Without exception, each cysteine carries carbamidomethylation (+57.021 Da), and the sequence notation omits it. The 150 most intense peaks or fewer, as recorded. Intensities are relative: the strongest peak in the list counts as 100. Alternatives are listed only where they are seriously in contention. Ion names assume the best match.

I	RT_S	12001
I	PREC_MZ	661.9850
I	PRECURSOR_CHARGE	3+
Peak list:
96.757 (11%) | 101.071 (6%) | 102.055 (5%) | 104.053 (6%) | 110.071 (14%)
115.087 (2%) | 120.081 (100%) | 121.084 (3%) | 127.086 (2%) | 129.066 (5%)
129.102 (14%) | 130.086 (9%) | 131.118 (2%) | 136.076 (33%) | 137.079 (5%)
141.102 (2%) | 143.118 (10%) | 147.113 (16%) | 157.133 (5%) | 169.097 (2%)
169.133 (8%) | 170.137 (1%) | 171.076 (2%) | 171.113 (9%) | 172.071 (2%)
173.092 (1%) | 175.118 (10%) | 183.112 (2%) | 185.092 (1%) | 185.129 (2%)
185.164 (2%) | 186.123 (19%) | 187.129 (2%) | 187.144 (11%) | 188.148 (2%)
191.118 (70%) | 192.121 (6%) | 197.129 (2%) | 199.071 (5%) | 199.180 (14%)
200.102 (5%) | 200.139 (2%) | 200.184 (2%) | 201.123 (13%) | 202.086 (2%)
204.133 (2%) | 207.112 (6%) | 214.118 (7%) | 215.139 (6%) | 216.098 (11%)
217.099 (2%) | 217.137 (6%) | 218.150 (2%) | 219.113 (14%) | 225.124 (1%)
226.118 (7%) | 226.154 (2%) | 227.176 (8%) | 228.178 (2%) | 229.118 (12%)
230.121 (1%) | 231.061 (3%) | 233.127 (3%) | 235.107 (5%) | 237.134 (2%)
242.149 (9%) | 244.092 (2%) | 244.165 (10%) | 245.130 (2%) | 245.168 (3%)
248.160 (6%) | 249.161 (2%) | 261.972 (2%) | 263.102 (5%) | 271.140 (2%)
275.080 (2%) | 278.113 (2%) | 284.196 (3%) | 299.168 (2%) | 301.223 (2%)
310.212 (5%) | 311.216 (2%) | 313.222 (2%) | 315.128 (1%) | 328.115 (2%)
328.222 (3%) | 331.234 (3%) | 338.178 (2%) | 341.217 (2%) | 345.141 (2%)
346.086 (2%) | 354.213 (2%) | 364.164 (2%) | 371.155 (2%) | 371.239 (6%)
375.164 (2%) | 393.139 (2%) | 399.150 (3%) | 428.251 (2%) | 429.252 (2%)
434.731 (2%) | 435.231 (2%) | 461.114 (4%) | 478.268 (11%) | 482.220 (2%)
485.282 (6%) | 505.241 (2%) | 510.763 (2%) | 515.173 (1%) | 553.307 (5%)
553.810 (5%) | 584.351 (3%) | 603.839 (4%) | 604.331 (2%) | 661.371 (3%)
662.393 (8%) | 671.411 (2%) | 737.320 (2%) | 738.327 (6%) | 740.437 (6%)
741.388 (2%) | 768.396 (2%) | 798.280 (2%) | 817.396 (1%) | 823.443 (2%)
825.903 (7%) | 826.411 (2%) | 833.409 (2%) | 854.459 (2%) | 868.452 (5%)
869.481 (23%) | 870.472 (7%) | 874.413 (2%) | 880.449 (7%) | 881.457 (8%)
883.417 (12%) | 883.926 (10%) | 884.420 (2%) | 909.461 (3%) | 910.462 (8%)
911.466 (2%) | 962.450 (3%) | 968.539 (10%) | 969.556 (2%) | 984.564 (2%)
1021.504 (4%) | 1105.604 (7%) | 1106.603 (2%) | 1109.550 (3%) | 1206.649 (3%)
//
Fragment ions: imm E = 102.06, imm H = 110.07, imm F = 120.08, imm F isotope = 121.08, internal PV-CO = 169.13, internal PV-CO isotope = 170.14, y1 = 175.12, internal VT-H2O = 183.11, y3(2+) = 186.12, a2 = 191.12, a2 isotope = 192.12, internal PV = 197.13, internal VT = 201.12, internal VN = 214.12, b2 = 219.11, internal VE = 229.12, internal VE isotope = 230.12, internal DD = 231.06, internal FD-CO = 235.11, internal HV = 237.13, internal FD = 263.10, internal DDD = 346.09, y3-NH3 = 354.21, y3 = 371.24, internal DDDD = 461.11, y4 = 485.28, y10(2+) = 553.31, y10(2+) isotope = 553.81, y5 = 584.35, y11(2+) = 603.84, y7 = 740.44, y14(2+) = 768.40, y15-NH3(2+) = 817.40, y15(2+) = 825.90, y15(2+) isotope = 826.41, y8 = 869.48, y16-H2O(2+) = 874.41, y16(2+) = 883.42, y16(2+) isotope = 883.93, y16(2+) 2nd isotope = 884.42, y9 = 968.54, y10 = 1105.60, y10 isotope = 1106.60, y11 = 1206.65
Likeliest peptide: AFDDDDVTHVEGVVNPVR
How sure: 99%
Modifications: none
Calculated mass: 1982.9334 Da
Bonds covered: 12 of 17

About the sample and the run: Sample origin: Trichoplax sp. H2. The sample: material: whole animals. Digestion was done with trypsin. MS instrument: Q Exactive | fragmentation: HCD.